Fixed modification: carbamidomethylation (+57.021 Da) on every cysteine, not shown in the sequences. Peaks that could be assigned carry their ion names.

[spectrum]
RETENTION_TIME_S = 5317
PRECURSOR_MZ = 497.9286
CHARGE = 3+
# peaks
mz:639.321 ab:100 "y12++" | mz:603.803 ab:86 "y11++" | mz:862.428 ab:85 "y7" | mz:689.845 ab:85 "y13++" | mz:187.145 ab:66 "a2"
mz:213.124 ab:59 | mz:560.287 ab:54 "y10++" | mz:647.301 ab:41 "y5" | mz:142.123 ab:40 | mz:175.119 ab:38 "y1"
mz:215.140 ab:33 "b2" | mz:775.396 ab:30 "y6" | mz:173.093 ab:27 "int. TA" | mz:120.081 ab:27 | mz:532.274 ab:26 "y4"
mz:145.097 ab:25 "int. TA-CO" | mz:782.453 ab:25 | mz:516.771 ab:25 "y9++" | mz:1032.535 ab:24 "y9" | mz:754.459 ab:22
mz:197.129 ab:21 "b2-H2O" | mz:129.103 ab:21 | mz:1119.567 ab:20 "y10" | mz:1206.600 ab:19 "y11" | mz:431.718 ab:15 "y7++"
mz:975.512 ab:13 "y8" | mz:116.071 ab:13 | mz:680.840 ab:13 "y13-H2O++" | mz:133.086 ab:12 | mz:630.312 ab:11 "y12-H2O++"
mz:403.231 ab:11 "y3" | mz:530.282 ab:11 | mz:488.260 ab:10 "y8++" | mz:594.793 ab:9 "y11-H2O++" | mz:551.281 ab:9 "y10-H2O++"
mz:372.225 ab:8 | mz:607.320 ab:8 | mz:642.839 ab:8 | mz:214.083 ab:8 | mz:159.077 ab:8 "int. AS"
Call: ITASSGLSKDEVER (confidence 0.99)
Mods: none | Formula: C61H106N18O25 | Mass error: +4.2 ppm | Bonds covered: 12 of 13 | Taxon: Candidatus Nitrospira | Neutral mass: 1490.764 Da | Stretches of unproven order: V12-E13

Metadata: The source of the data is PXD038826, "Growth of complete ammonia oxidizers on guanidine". Sample species: Candidatus Nitrospira inopinata. Protein cleavage by trypsin. The instrument was Q Exactive HF, and the fragmentation method was HCD.